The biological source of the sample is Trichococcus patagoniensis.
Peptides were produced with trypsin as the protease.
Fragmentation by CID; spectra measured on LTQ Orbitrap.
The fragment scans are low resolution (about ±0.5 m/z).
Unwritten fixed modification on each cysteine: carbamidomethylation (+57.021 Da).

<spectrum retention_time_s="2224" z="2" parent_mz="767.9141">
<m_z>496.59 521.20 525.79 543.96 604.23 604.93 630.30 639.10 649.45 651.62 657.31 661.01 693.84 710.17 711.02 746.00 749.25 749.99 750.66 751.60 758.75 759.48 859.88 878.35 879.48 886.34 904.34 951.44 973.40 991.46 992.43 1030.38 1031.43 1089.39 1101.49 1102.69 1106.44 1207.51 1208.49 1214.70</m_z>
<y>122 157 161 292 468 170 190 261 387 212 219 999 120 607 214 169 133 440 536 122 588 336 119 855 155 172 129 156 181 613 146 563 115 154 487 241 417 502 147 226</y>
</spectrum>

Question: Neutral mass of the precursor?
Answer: Using (m/z − 1.00728) × 2, the mass is 1533.814 Da.

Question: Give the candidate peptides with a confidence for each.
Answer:
#1 DVLTDIQTGAFAKR [99%]

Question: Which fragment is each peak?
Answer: {"y12++": 661.01, "y8": 878.35, "y9": 991.46, "y13++": 710.17, "prec-H2O++": 758.75, "y7": 750.66, "y11": 1207.51, "y11++": 604.23, "y10": 1106.44, "y6": 649.45, "b5": 543.96, "b6-H2O": 639.10, "b6": 657.31, "y9-H2O": 973.40, "b8": 886.34, "y4": 521.20, "y8 M+1": 879.48, "y10-NH3": 1089.39, "y11 M+1": 1208.49, "y9 M+1": 992.43, "y7 M+1": 751.60}

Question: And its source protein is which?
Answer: Ketol-acid reductoisomerase (NADP(+)) (ilvC, A0A2T5IKW6), residues 276 to 289.

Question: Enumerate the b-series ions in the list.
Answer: b5, b6 and b8.

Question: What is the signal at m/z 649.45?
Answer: m/z 649.45 is y6: the last 6 residues (GAFAKR), charge 1+.